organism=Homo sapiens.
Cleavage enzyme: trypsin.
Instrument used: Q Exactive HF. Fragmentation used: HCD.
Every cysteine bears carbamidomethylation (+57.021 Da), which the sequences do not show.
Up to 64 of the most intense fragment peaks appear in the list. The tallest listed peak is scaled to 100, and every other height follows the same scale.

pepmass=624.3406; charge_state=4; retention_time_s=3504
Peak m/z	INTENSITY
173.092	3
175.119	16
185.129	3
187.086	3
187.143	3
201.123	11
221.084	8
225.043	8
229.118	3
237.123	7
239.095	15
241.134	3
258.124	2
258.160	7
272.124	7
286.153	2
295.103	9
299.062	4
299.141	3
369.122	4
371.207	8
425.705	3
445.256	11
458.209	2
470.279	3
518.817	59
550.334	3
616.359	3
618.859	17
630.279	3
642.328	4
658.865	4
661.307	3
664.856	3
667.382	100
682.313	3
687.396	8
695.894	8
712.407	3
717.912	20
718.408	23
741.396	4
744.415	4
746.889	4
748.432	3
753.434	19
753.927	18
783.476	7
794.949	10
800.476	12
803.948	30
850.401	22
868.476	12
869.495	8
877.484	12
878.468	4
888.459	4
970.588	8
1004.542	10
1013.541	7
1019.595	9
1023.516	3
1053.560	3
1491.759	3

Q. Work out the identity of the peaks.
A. y1 +R at 175.119 | y7 at 783.476 | y9++ +PR at 518.817 | y11++ +AE at 618.859 | y12++ +P at 667.382 | y12+++ at 445.256 | y13++ +T at 717.912 | y14++ +A at 753.434 | y15++ +T at 803.948 | y16++ +F at 877.484 | b2 +LA at 185.129 | b3 +W at 371.207 | b4 +V at 470.279 | b6 +GD at 642.328 | b7 +V at 741.396 | b8 +F at 888.459 | y9-NH3 at 1019.595 | y12-NH3++ at 658.865 | y14-H2O++ at 744.415 | y15-H2O++ at 794.949 | y16-H2O++ at 868.476 | y19-NH3++ at 1004.542 | y20-H2O++ at 1053.560 | internal-TA at 173.092 | internal-AW at 258.124 | internal-WV-CO at 258.160 | internal-VGD at 272.124 | internal-WV at 286.153 | y13++ M+1 at 718.408

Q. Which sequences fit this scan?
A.
1) LAWVGDVFTATPAEPRPLTSPLR (confident, 99%)

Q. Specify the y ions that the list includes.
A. y1, y7, y9, y11, y12, y13, y14, y15 and y16.